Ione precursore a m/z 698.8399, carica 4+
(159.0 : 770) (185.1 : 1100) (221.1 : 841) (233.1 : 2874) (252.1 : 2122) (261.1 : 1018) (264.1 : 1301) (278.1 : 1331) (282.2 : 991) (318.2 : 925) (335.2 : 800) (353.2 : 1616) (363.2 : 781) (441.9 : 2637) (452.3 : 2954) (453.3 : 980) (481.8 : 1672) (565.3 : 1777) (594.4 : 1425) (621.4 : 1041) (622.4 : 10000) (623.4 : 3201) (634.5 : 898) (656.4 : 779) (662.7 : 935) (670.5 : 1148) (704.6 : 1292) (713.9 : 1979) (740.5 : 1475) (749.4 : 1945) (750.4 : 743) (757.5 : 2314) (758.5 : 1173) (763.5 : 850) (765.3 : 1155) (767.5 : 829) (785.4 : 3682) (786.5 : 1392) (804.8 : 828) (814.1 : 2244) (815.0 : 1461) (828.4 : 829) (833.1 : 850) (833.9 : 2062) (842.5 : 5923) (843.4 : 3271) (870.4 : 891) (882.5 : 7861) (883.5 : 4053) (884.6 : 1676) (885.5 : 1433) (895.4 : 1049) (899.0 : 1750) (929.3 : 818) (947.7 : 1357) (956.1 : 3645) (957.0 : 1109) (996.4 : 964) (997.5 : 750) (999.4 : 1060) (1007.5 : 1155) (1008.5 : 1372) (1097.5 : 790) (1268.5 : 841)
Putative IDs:
1. TGSGGPGNHPHGPDASAEGLNPYGLVAPR[+10.0083] | high, 99%
Calculated mass: 2791.3302 Da
Matched intensity: 62%
Bonds covered: 17 of 28
Residues the ladder does not order: T1-G2, S3-H9, P10-H11, G12-D14, E18-G19
Annotation: b2+ (159.0), y1+ (185.1), y2-H2O+ (264.1), y2+ (282.2), y3-H2O+ (335.2), y3+ (353.2), y8++ (441.9), y4+ (452.3), y4+ isotope (453.3), y5+ (565.3), y6+ (622.4), y6+ isotope (623.4), b15++ (670.5), b16++ (713.9), b17-H2O++ (740.5), b17++ (749.4), b9+ (765.3), y7-H2O+ (767.5), y7+ (785.4), y7+ isotope (786.5), b18-H2O++ (804.8), b18++ or b26+++ (814.1), b19++ (842.5), y8+ (882.5), y8+ isotope (883.5), b20++ (899.0), b21++ (956.1), y9+ (996.4), y9+ isotope (997.5), b11+ (999.4), b14+ (1268.5)

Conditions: The sample was sourced from Homo sapiens. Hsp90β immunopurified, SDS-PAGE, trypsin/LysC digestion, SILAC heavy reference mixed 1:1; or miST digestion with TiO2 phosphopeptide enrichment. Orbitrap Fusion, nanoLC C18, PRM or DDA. These spectra were measured on Orbitrap Fusion. The fragment scans are low resolution (about ±0.5 m/z).